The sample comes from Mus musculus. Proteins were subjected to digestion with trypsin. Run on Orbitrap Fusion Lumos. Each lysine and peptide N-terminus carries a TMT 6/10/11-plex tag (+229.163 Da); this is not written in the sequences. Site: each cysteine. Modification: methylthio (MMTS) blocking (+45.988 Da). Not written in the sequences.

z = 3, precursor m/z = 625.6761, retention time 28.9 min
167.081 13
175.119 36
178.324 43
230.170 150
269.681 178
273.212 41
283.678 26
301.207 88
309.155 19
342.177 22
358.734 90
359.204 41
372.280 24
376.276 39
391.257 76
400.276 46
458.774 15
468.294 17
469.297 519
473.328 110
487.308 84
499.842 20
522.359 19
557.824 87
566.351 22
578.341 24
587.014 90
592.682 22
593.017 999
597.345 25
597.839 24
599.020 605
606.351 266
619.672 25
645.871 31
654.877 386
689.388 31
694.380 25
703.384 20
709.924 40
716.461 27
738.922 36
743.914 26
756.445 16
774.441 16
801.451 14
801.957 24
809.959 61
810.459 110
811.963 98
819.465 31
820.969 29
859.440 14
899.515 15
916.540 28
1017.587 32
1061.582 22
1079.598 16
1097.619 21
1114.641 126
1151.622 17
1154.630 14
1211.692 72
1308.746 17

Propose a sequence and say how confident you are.
- AVS(ph)PPPTAEKPSR	99%

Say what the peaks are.
175.12  y1
230.17  cleaved tag
273.21  a1
301.21  b1
342.18  y3-NH3
358.73  y4^2
359.20  y3
372.28  a2
400.28  b2
458.77  y6^2
469.30  b3-H3PO4
487.31  EK internal
557.82  y8^2
566.35  b4-H3PO4
593.02  precursor-H3PO4^3
597.35  y9-H2O^2
597.84  y9-NH3^2
606.35  y9^2
619.67  precursor-H2O^3
645.87  y10-H2O^2
654.88  y10^2
689.39  y11-H3PO4^2
709.92  b10-H3PO4^2
716.46  y4
738.92  y12-H3PO4^2
756.45  PTAEK internal
899.52  y6-NH3
916.54  y6
1017.59  y7
1061.58  b9-H3PO4
1097.62  y8-NH3
1114.64  y8
1211.69  y9
1308.75  y10

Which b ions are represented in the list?
b1 and b2.

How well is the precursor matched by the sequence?
The theoretical value, m/z 625.6762, yields a relative error of -0.2 ppm.

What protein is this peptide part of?
DNA polymerase lambda (Poll, Q9QXE2), residues 173 to 185.